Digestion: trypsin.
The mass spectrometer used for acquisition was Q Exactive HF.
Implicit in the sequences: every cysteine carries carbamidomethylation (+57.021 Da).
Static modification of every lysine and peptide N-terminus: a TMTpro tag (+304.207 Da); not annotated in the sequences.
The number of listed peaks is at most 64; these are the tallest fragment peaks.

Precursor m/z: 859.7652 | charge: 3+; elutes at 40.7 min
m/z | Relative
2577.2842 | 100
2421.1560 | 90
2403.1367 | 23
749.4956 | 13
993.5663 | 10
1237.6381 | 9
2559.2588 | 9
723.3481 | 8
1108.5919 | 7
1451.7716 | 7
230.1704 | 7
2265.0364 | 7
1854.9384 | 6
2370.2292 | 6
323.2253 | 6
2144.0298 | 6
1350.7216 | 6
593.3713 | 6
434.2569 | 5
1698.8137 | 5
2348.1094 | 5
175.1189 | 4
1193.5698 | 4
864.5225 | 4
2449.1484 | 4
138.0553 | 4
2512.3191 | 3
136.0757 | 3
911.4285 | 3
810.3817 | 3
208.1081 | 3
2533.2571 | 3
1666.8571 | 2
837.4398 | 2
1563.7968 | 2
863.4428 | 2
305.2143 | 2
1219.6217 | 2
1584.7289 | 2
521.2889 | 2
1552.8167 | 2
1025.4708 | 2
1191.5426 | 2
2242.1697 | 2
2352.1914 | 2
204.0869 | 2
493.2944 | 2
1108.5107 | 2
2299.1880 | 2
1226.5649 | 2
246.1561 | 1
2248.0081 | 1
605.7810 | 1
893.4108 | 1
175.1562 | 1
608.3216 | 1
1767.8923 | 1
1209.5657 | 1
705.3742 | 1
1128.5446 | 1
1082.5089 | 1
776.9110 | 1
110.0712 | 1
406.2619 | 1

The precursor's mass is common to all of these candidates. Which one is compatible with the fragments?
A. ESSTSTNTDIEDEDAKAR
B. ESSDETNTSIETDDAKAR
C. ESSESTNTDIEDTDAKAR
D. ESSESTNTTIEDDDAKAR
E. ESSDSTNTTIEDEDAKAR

Answer E: ESSDSTNTTIEDEDAKAR. Matching b and y ions: 14 for A, 13 for B, 9 for C, 9 for D and 23 for E.

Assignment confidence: near certain, 99%
Peak labels: 175.1189: y1, 246.1561: y2, 305.2143: cleaved tag, 406.2619: a1, 434.2569: b1, 493.2944: a2, 521.2889: b2, 608.3216: b3, 723.3481: b4, 749.4956: y4, 776.9110: y11 2+, 810.3817: b5, 864.5225: y5, 893.4108: b6-H2O, 911.4285: b6, 993.5663: y6, 1025.4708: b7, 1108.5107: b8-H2O, 1108.5919: y7, 1193.5698: b17-NH3 2+, 1209.5657: b9-H2O, 1219.6217: y8-H2O, 1237.6381: y8, 1350.7216: y9, 1451.7716: y10, 1552.8167: y11, 1584.7289: b12, 1666.8571: y12, 1767.8923: y13, 1854.9384: y14, 2144.0298: y17, 2577.2842: p